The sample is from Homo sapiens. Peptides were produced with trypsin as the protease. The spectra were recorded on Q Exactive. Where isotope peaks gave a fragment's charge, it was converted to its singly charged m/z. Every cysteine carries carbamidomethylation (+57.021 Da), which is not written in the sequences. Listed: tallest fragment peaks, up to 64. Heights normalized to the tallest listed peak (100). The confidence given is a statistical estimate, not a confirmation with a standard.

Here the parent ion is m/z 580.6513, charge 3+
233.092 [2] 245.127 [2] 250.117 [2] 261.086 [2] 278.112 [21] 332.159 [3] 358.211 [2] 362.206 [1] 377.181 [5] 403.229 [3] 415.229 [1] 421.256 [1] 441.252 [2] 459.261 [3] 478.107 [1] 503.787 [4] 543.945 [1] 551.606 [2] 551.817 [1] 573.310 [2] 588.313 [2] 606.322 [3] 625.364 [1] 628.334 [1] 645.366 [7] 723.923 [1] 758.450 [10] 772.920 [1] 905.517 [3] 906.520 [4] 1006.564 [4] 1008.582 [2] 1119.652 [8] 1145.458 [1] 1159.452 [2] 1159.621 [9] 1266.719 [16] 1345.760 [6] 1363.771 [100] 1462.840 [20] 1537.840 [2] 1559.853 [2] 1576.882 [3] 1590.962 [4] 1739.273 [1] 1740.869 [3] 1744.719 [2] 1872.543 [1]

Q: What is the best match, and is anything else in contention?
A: YNVPFLTFINKLDR
Chance of being right: 0.99
Other possibilities: none close

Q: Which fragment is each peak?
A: y11+ 1363.771; b2+ 278.112; y12+ 1462.840; y10+ 1266.719; y6+ 758.450; y9+ 1119.652; y5+ 645.366; y11-H2O+ 1345.760; b3+ 377.181; y8+ 1006.564; y8++ 503.787; y3+ 403.229; y7+ 905.517; int PFLT 459.261; y13+ 1576.882; a2+ 250.117; int PF 245.127; b2-NH3+ 261.086; int PFL 358.211; y13-NH3+ 1559.853; y9-NH3++ 551.817; y5-NH3+ 628.334; int FLT 362.206

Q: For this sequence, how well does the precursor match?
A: The mass error is -4.9 ppm, as the calculated m/z is 580.6542.

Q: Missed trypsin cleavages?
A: 1; cleavage was missed after K11.

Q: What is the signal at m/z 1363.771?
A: Peak m/z 1363.771 -> y11+: the last 11 residues (PFLTFINKLDR), charge 1+.

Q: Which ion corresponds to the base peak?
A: The ion y11+ gives the peak at m/z 1363.771; it corresponds to the last 11 residues (PFLTFINKLDR), charge 1+.